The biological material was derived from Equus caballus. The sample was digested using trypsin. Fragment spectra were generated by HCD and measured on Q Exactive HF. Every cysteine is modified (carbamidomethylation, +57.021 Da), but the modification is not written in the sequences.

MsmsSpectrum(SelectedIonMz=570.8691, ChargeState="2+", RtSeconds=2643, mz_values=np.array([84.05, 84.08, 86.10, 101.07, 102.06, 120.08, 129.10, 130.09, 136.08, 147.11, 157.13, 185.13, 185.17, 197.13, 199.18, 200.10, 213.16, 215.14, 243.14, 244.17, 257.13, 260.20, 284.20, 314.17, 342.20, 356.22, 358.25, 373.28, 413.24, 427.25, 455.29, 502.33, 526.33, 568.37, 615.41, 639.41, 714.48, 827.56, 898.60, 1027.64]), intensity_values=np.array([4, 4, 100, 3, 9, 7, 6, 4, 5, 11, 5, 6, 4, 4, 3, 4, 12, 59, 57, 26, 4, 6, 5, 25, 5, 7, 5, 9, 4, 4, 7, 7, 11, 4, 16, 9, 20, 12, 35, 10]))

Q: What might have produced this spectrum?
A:
#1 LEALVLELLK (confidence 0.99)

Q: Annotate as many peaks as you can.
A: immonium L/I at 86.10, a2 at 215.14, b2 at 243.14, y8 at 898.60, b3 at 314.17, y6 at 714.48, y5 at 615.41, y7 at 827.56, internal LV at 213.16, b5 at 526.33, y1 at 147.11, y9 at 1027.64, y3 at 373.28, immonium E at 102.06, b6 at 639.41, y4 at 502.33, internal LVLE at 455.29, internal LEL at 356.22, internal AL at 185.13, y2 at 260.20, y1-H2O at 129.10, internal VLE at 342.20, internal AL-CO at 157.13, internal ALV at 284.20, internal EALV at 413.24, internal LV-CO at 185.17, immonium K-NH3 at 84.08, immonium E-H2O at 84.05, y1-NH3 at 130.09

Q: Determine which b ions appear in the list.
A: b2, b3, b5 and b6.

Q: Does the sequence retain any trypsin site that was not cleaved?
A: Missed cleavages: none.